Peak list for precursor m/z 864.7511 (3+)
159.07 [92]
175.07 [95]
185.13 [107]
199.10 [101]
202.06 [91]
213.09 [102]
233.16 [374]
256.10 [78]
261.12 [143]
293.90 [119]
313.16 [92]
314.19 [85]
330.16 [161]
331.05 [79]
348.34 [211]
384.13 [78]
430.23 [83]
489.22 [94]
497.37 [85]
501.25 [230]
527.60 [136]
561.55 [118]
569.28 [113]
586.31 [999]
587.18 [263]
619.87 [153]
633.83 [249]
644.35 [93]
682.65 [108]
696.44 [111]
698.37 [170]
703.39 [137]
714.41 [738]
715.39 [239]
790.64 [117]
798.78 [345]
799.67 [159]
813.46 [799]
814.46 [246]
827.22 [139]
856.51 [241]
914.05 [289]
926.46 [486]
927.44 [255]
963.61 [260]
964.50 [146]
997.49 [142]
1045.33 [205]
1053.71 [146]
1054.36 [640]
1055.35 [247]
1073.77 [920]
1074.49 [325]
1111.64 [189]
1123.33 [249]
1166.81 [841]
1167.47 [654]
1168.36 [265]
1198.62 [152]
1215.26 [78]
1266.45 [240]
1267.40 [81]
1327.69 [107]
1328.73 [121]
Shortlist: {"FISVGYVDDTQFVRFDSDAASPR": "99%"}
PTMs: none | Molecular formula: C116H170N30O38 | Calculated monoisotopic mass: 2591.2292 Da | Mass error: +0.9 ppm | Backbone bonds with an ion: 13 of 22 | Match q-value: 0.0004 | Observed mass: 2591.231 Da
Annotated peaks:
175.07 → y1
430.23 → y4
501.25 → y5
703.39 → y7
561.55 → y10²⁺
798.78 → y14²⁺
856.51 → y15²⁺
914.05 → y16²⁺
963.61 → y17²⁺
1045.33 → y18²⁺
1073.77 → y19²⁺
1123.33 → y20²⁺
1166.81 → y21²⁺
261.12 → b2
348.34 → b3
384.13 → b7²⁺
330.16 → b3-H2O
233.16 → a2

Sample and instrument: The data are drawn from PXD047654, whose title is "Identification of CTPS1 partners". The biological source of the sample is Homo sapiens. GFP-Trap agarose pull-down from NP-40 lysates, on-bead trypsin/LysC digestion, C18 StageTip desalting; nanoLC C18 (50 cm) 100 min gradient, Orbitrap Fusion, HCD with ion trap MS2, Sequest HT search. Experimental condition: strain: HEK293T; material: cells; extract: GFP-Trap immunoprecipitate, on-bead tryptic digest. The proteins had been digested by trypsin. Spectra were acquired by HCD fragmentation; the instrument was Orbitrap Fusion. Fragment masses are of low resolution, good to about 0.5 m/z.